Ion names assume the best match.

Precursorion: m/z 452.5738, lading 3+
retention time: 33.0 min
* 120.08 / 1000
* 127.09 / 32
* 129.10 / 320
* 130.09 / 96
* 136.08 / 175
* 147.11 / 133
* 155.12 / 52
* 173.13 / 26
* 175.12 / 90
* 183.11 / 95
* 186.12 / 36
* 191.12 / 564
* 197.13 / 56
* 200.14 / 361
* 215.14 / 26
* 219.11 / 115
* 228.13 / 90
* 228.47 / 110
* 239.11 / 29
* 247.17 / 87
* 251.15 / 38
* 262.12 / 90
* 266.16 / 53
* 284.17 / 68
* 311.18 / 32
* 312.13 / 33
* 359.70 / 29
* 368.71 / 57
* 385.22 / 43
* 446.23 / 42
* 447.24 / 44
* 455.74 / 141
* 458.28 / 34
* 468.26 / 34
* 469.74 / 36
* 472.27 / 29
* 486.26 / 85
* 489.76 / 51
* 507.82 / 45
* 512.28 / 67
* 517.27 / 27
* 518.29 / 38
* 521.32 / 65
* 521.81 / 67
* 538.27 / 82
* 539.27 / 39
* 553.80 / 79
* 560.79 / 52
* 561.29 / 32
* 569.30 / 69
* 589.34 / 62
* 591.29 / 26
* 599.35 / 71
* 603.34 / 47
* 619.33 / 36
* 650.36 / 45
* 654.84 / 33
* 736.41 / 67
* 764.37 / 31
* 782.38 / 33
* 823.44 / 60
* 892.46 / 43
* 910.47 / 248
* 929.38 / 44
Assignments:
120.08 → imm. F
129.10 → y1-H2O
130.09 → y1-NH3
147.11 → y1
191.12 → a2
197.13 → internal LT-H2O
200.14 → internal NI-CO
215.14 → internal LT
219.11 → b2
228.13 → internal NI
239.11 → internal TH
251.15 → internal HL
262.12 → internal FN
266.16 → y2-H2O
284.17 → y2
312.13 → internal SSH
359.70 → y6-H2O^2
368.71 → y6^2
385.22 → y3
446.23 → b4
455.74 → y8^2
468.26 → y4-H2O
486.26 → y4
512.28 → y9^2
560.79 → y10-NH3^2
569.30 → y10^2
599.35 → y5
736.41 → y6
823.44 → y7
892.46 → y8-H2O
910.47 → y8
Proposed sequence: AFNISSHLTTHK
Certainty: 50%
Alternative assignments: AFNLSSHLTTHK [50%]
I/L variants: identical fragment masses.

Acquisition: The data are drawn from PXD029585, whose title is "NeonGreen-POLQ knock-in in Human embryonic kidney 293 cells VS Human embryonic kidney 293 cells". Source organism: Homo sapiens. Experimental condition: strain: HEK-293T; material: nuclear extract; extract: mNeonGreen-Trap immunoprecipitation. Protein cleavage by trypsin. Instrument: Orbitrap Exploris 480, HCD.